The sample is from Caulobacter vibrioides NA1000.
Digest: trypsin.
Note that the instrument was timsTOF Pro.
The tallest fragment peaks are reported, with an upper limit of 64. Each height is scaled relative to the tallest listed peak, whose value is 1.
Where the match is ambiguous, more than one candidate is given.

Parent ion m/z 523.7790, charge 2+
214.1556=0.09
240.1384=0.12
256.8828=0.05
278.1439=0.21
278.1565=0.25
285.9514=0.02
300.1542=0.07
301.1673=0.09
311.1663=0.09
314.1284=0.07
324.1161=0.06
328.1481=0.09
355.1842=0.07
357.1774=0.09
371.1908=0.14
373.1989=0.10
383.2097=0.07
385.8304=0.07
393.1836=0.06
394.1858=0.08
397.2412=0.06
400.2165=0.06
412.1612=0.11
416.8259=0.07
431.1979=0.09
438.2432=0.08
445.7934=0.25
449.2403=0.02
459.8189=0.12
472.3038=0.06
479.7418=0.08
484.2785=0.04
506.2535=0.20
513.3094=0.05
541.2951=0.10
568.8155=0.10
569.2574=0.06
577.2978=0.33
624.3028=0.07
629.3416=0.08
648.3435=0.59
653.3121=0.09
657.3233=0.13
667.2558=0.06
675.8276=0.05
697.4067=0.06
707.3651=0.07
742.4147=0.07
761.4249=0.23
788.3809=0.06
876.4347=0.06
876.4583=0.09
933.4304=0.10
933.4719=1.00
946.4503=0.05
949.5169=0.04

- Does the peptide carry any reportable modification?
  No, there is none to report.

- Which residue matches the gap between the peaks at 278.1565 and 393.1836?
  Taking the difference yields 115.0271, in agreement with aspartate (D), residue mass 115.0269.

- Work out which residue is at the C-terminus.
  Lysine, i.e. K.

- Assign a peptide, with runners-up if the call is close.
  1. IGDLAALDMK (0.99)

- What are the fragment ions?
  y2 at 278.1565, internal GDLA at 357.1774, y3 at 393.1836, internal ALDM at 431.1979, a6 at 513.3094, b6 at 541.2951, y5 at 577.2978, y6 at 648.3435, y7 at 761.4249, y8 at 876.4583, y9 at 933.4719

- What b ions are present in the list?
  b6.

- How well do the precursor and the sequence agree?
  Theory gives m/z 523.7812; the error is then -4.1 ppm.

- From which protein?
  Uncharacterized protein (CCNA_00221, A0A0H3C4R2), residues 88 to 97.

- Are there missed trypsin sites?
  It has none.